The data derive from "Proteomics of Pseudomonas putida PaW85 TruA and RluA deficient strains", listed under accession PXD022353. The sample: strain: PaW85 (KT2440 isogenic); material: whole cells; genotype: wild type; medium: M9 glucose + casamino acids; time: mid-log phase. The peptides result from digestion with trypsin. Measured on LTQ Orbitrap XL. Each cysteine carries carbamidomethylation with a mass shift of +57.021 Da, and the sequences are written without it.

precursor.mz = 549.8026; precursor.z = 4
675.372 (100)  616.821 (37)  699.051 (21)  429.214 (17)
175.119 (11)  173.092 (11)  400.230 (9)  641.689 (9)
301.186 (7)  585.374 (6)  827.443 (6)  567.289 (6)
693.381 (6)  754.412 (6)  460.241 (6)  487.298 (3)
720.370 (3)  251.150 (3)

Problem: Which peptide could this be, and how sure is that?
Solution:
* TATLRPNPLVVDRFSEPQR (secure)

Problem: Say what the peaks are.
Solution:
| m/z | ion |
|---|---|
| 675.372 | y(17)^3 |
| 616.821 | y(10)^2 |
| 699.051 | y(18)^3 |
| 175.119 | y(1) |
| 173.092 | b(2) |
| 400.230 | y(3) |
| 641.689 | y(16)^3 |
| 827.443 | y(14)^2 |
| 567.289 | y(9)^2 |
| 754.412 | b(7) |
| 460.241 | y(7)^2 |

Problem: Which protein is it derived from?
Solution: Proline iminopeptidase (pip, Q88D01), residues 241 to 259.

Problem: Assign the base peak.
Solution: The peak at m/z 675.372 is assigned to y(17)^3, which represents the last 17 residues (TLRPNPLVVDRFSEPQR), charge 3+.